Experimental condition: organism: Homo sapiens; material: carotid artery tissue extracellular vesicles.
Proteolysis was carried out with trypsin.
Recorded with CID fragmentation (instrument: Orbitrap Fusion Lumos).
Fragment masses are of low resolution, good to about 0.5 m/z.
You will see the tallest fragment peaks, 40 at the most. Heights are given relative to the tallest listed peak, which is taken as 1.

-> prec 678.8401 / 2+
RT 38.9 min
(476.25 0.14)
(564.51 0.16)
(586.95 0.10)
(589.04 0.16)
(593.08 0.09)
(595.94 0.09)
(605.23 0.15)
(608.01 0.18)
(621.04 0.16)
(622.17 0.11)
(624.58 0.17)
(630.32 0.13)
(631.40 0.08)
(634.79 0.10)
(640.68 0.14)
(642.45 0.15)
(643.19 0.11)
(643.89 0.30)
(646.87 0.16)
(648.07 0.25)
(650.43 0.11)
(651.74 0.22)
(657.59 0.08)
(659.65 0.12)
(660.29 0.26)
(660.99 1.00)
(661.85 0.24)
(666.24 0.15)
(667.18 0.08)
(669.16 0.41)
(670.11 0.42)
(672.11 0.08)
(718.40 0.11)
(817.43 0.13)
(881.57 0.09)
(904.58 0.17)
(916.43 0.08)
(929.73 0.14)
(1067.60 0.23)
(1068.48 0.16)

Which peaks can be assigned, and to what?
y4 = 476.25, y6 +EI = 718.40, y7 +V = 817.43, y8 +S = 904.58, y9 +Y = 1067.60, y10 2+ +M(ox) = 608.01, b8 = 881.57, precursor-H2O 2+ = 670.11, y9 M+1 = 1068.48

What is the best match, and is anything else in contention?
AAM(ox)YSVEITVEK (99%)

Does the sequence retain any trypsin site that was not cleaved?
No.